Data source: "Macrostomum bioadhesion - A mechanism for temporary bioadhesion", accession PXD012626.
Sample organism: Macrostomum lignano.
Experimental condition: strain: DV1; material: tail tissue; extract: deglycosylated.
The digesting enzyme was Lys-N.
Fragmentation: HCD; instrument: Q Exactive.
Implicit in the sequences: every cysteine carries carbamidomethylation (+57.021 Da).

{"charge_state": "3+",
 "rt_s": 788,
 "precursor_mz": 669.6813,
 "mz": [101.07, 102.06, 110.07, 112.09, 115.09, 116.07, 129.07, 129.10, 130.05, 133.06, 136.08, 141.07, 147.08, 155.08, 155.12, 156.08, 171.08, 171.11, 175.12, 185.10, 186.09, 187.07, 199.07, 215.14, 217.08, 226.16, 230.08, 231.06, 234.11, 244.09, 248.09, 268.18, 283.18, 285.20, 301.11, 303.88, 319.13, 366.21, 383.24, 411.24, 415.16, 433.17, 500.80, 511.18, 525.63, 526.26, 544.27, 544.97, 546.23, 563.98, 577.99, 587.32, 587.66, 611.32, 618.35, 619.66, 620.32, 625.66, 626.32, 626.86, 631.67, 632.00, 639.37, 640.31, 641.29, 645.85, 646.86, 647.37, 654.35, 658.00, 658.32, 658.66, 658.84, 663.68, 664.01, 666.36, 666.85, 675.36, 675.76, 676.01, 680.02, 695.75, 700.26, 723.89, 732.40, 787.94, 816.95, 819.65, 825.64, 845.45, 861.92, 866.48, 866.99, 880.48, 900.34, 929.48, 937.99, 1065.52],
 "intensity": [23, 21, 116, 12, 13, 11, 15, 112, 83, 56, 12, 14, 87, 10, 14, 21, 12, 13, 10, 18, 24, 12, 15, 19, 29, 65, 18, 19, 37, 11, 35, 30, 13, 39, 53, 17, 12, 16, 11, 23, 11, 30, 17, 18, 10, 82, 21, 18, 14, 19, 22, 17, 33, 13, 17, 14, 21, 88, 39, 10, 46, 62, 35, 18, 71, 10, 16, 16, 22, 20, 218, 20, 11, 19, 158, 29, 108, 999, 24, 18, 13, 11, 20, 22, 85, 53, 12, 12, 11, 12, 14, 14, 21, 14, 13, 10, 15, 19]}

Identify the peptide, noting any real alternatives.
KRHATHIRAYDPKGGADN
Estimated confidence: high
Competing matches: none found

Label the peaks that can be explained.
133.06 y1, 248.09 y2, 319.13 y3, 433.17 y5, 658.32 y7, 861.92 y16 2+, 285.20 b2, 366.21 b6 2+, 500.80 b8 2+, 675.36 b11 2+, 723.89 b12 2+, 787.94 b13 2+, 880.48 b16 2+, 937.99 b17 2+, 230.08 y2-H2O, 231.06 y2-NH3, 301.11 y3-H2O, 415.16 y5-H2O, 640.31 y7-H2O, 641.29 y7-NH3, 268.18 b2-NH3, 666.36 b11-H2O 2+, 666.85 b11-NH3 2+, 929.48 b17-NH3 2+, 663.68 precursor-H2O 3+, 664.01 precursor-NH3 3+, 101.07 internal GA-CO, 129.07 internal GA, 186.09 internal GGA, 187.07 internal AD, 226.16 internal PK, 244.09 internal GAD, 283.18 internal PKG, 411.24 internal PKGGA, 526.26 internal PKGGAD, 110.07 immonium H, 112.09 immonium R-NH3, 136.08 immonium Y

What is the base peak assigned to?
m/z 675.36 = b11 2+; the first 11 residues (KRHATHIRAYD), charge 2+.

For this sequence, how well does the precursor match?
The calculated m/z comes out at 669.6804, for an error of +1.3 ppm.